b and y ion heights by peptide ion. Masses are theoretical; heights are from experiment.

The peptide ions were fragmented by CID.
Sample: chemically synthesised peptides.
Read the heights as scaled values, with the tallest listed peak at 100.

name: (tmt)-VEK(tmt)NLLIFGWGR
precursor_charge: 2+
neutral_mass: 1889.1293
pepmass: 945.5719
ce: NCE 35
mz, height, ion
329.239, 14, b1
418.220, 5, y3
424.742, 1, y7++
458.281, 24, b2
475.241, 22, y4
578.379, 69, b6++
622.310, 51, y5
634.921, 74, b7++
708.455, 48, b8++
716.935, 100, y10++
735.394, 38, y6
736.966, 58, b9++
781.456, 44, y11++
815.539, 50, b3
830.005, 19, b10++
848.478, 36, y7
858.516, 44, b11++
929.582, 34, b4
961.562, 20, y8
1042.666, 45, b5
1075.605, 35, y9
1155.750, 74, b6
1268.834, 58, b7
1415.903, 28, b8
1432.863, 28, y10
1472.924, 13, b9
1561.905, 35, y11
1659.003, 5, b10
1716.025, 31, b11
//

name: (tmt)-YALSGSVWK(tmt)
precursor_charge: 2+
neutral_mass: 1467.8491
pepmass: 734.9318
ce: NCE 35
mz, height, ion
376.276, 33, y1
393.234, 41, b1
464.271, 63, b2
562.355, 72, y2
577.355, 58, b3
661.423, 21, y3
664.387, 36, b4
721.408, 11, b5
748.456, 16, y4
805.477, 54, y5
808.440, 36, b6
892.509, 100, y6
907.509, 36, b7
1005.593, 52, y7
1076.630, 63, y8
1093.588, 20, b8
//

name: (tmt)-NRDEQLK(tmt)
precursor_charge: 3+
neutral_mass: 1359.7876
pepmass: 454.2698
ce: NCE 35
mz, height, ion
188.642, 3, y1++
245.184, 4, y2++
250.661, 8, b2++
308.174, 63, b3++
309.213, 2, y3++
344.213, 8, b1
372.696, 41, b4++
373.734, 3, y4++
376.276, 100, y1
431.248, 20, y5++
436.725, 31, b5++
489.360, 40, y2
493.267, 14, b6++
500.314, 3, b2
509.298, 2, y6++
615.341, 4, b3
617.418, 30, y3
744.384, 3, b4
746.461, 16, y4
861.488, 2, y5
872.442, 1, b5
//

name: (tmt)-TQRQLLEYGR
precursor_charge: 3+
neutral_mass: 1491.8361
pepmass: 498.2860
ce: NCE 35
mz, height, ion
175.119, 5, y1
232.140, 2, y2
308.192, 30, b3++
319.169, 1, y5++
331.218, 5, b1
372.222, 10, b4++
395.204, 44, y3
428.764, 9, b5++
459.276, 10, b2
485.306, 10, b6++
517.791, 3, y8++
524.246, 28, y4
549.827, 100, b7++
581.820, 5, y9++
615.378, 4, b3
631.359, 22, b8++
637.330, 26, y5
659.869, 28, b9++
750.414, 12, y6
878.473, 10, y7
1098.647, 1, b7
//

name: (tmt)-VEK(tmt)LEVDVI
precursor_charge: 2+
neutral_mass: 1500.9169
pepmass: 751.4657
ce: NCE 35
mz, height, ion
458.281, 1, b2
464.815, 2, b4++
529.337, 11, b5++
578.871, 9, b6++
587.350, 1, y8++
636.384, 100, b7++
685.918, 25, b8++
687.392, 1, y6
1044.650, 1, y7
1173.693, 2, y8
//

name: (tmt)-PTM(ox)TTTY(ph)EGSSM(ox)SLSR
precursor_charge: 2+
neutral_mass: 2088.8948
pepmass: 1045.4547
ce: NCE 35
mz, height, ion
375.235, 4, y3
420.698, 1, y8++
428.271, 32, b2
462.267, 34, y4
485.219, 1, y9++
575.306, 32, b3
606.734, 2, y10++
609.302, 14, y5
657.258, 3, y11++
676.354, 22, b4
696.334, 13, y6
758.305, 9, y13++
777.401, 43, b5
783.367, 19, y7
831.823, 11, y14++
840.388, 100, y8
878.449, 22, b6
882.347, 3, y15++
969.431, 39, y9
1121.479, 17, b7
1212.460, 25, y10
1250.521, 82, b8
1307.543, 24, b9
1313.508, 23, y11
1394.575, 8, b10
1414.556, 40, y12
1481.607, 2, b11
1515.603, 39, y13
1628.642, 9, b12
1662.639, 10, y14
1715.674, 6, b13
1763.686, 6, y15
1828.758, 6, b14
1915.790, 8, b15
//

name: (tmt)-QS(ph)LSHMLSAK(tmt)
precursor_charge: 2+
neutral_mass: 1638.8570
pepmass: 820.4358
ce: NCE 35
mz, height, ion
358.229, 27, b1
376.276, 100, y1
431.705, 6, b5++
447.313, 16, y2
458.268, 22, y6++
497.225, 3, b6++
525.227, 5, b2
534.345, 34, y3
553.767, 2, b7++
558.326, 20, y8++
597.283, 7, b8++
632.802, 81, b9++
638.311, 7, b3
641.825, 9, y9++
647.429, 44, y4
725.343, 18, b4
778.469, 48, y5
862.402, 7, b5
915.528, 38, y6
993.443, 14, b6
1002.560, 33, y7
1106.527, 19, b7
1115.644, 47, y8
1193.559, 1, b8
1264.596, 34, b9
1282.643, 18, y9
//

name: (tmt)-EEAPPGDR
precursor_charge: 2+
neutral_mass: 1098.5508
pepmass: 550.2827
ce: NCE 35
mz, height, ion
175.119, 32, y1
290.146, 2, y2
347.167, 1, y3
359.213, 26, b1
371.180, 1, y7++
444.220, 6, y4
488.255, 100, b2
541.273, 66, y5
559.292, 76, b3
612.310, 60, y6
656.345, 19, b4
741.353, 24, y7
810.419, 7, b6
925.446, 76, b7
//

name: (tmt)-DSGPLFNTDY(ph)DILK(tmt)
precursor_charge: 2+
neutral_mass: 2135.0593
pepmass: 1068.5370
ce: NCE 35
mz, height, ion
345.197, 25, b1
376.276, 86, y1
432.229, 8, b2
489.360, 43, y2
586.303, 5, b4
588.791, 15, y7++
602.444, 73, y3
645.813, 5, y8++
699.387, 38, b5
717.471, 17, y4
719.347, 8, y9++
775.889, 12, y10++
824.415, 10, y11++
846.456, 46, b6
896.442, 21, y13++
960.500, 100, y5
1061.547, 4, b8
1075.527, 6, y6
1176.573, 86, y7
1290.618, 30, y8
1419.603, 17, b10
1437.686, 29, y9
1534.630, 41, b11
1550.771, 8, y10
1647.823, 24, y11
1704.845, 9, y12
1760.798, 36, b13
1791.877, 36, y13
//

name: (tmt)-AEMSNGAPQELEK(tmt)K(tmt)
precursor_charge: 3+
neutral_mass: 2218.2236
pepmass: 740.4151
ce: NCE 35
mz, height, ion
301.207, 10, b1
367.270, 18, y2++
376.276, 17, y1
430.250, 23, b2
431.792, 8, y3++
488.334, 44, y4++
552.855, 12, y5++
561.290, 14, b3
616.884, 6, y6++
648.322, 11, b4
665.411, 100, y7++
700.929, 14, y8++
729.440, 23, y9++
733.534, 17, y2
762.365, 10, b5
786.461, 8, y10++
819.387, 20, b6
829.978, 26, y11++
862.576, 31, y3
890.424, 82, b7
895.498, 40, y12++
922.485, 27, b13++
960.019, 13, y13++
975.660, 13, y4
987.477, 4, b8
1104.703, 6, y5
1115.535, 3, b9
1232.761, 2, y6
1244.578, 12, b10
1329.814, 14, y7
1357.662, 3, b11
1400.851, 1, y8
1486.704, 9, b12
//

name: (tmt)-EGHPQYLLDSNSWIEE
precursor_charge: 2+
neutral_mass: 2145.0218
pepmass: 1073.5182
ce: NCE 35
mz, height, ion
359.213, 6, b1
390.187, 2, y3
416.234, 7, b2
553.293, 77, b3
576.266, 4, y4
584.322, 13, b8++
641.835, 23, b9++
650.346, 3, b4
663.298, 2, y5
685.351, 15, b10++
742.373, 34, b11++
777.341, 98, y6
778.405, 33, b5
785.889, 87, b12++
864.373, 7, y7
865.905, 3, y14++
878.928, 63, b13++
894.415, 2, y15++
935.470, 100, b14++
941.468, 40, b6
979.400, 6, y8
999.992, 85, b15++
1054.552, 37, b7
1092.484, 4, y9
1167.636, 63, b8
1205.568, 6, y10
1282.663, 86, b9
1368.632, 4, y11
1369.695, 11, b10
1483.738, 16, b11
1570.770, 8, b12
1593.743, 27, y13
1756.849, 3, b13
1787.823, 3, y15
1869.933, 2, b14
//

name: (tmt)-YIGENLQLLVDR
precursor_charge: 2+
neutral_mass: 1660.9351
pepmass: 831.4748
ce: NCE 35
mz, height, ion
290.146, 4, y2
372.224, 9, y6++
389.214, 10, y3
393.234, 100, b1
428.766, 1, y7++
485.788, 3, y8++
502.298, 25, y4
506.318, 73, b2
550.309, 3, y9++
563.339, 20, b3
615.382, 35, y5
635.362, 6, y11++
692.382, 76, b4
743.441, 28, y6
806.425, 94, b5
//